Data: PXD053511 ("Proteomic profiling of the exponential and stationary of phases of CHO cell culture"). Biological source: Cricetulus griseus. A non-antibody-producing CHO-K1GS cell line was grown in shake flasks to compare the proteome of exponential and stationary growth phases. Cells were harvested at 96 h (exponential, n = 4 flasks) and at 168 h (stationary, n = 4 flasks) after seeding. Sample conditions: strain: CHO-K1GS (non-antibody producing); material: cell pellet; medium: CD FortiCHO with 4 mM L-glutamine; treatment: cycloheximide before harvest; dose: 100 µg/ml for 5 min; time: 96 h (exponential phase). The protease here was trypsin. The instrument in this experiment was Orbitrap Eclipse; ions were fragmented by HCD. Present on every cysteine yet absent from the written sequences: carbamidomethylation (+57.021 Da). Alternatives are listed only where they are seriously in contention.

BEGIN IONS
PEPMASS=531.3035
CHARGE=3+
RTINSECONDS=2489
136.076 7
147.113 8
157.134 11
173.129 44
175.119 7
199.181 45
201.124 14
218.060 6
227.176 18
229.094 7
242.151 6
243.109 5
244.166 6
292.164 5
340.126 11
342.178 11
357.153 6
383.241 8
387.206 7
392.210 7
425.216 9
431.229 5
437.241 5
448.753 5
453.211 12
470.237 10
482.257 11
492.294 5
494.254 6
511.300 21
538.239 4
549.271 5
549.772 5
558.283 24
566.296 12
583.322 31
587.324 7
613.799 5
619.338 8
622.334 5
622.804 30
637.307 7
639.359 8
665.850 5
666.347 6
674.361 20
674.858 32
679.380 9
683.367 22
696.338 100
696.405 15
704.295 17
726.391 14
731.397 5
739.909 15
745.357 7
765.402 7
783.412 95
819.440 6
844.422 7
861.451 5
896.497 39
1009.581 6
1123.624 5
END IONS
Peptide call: ILQNNLLGSQGAHVK [0.99]
Modifications: none; Calculated monoisotopic mass: 1590.8842 Da; Precursor error: +2.8 ppm; Explained intensity: 55%; Bonds covered: 12 of 14; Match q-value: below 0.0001; Order not shown by the fragments: G11-A12, H13-V14
Labelled peaks:
| m/z | ion |
|---|---|
| 147.113 | y1 |
| 199.181 | a2 |
| 227.176 | b2 |
| 229.094 | NN internal |
| 242.151 | LQ internal |
| 243.109 | QN internal |
| 342.178 | NNL internal |
| 357.153 | QNN internal |
| 383.241 | y3 |
| 392.210 | y8++ |
| 448.753 | y9++ |
| 470.237 | LQNN internal |
| 511.300 | y5 |
| 566.296 | b5-NH3 |
| 583.322 | b5 |
| 619.338 | y12++ |
| 622.334 | y6-NH3 |
| 639.359 | y6 |
| 674.361 | y13-H2O++ |
| 674.858 | y13-NH3++ |
| 679.380 | b6-NH3 |
| 683.367 | y13++ |
| 696.405 | b6 |
| 726.391 | y7 |
| 731.397 | y14-NH3++ |
| 739.909 | y14++ |
| 765.402 | y8-H2O |
| 783.412 | y8 |
| 896.497 | y9 |
| 1009.581 | y10 |
| 1123.624 | y11 |